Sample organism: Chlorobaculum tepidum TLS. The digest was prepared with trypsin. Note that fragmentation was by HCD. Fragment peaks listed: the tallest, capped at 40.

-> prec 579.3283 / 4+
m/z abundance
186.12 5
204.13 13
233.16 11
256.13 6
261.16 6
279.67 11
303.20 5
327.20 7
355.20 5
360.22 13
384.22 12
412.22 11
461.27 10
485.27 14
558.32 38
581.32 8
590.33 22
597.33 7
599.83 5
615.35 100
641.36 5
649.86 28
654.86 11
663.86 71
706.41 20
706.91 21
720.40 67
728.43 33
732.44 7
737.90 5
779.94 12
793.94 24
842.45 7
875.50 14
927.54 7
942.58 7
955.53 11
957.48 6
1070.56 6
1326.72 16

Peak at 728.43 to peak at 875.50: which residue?
Gap of 147.07 observed, consistent with residue mass 147.07 for phenylalanine (F).

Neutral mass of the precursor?
M = (m/z − 1.00728) × 4 = 2313.284 Da.

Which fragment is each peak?
y2 at 204.13, y3 at 303.20, y4 at 360.22, y5 at 461.27, y6 at 558.32, y6^2+ at 279.67, y7 at 615.35, y8 at 728.43, y9 at 875.50, b5 at 485.27, b12^2+ at 590.33, b13 at 1326.72, b13^2+ at 663.86, b14^2+ at 720.40, b15^2+ at 793.94, y2-H2O at 186.12, y7-H2O at 597.33, b12-H2O^2+ at 581.32, b13-H2O^2+ at 654.86, internal FI-CO at 233.16, internal GPT at 256.13, internal FI at 261.16, internal PIGS at 355.20, internal PTGVG at 412.22

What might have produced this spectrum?
AGLKDPSRPIGSFIFLGPTGVGK, 99%

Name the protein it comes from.
ATP-dependent Clp protease, ATP-binding subunit ClpC (clpC, Q8KFX9), residues 551 to 573.

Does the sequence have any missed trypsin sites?
1 found, after K4.

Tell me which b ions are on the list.
b5, b12, b13, b14 and b15.

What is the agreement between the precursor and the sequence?
-0.2 ppm, based on a calculated m/z of 579.3284.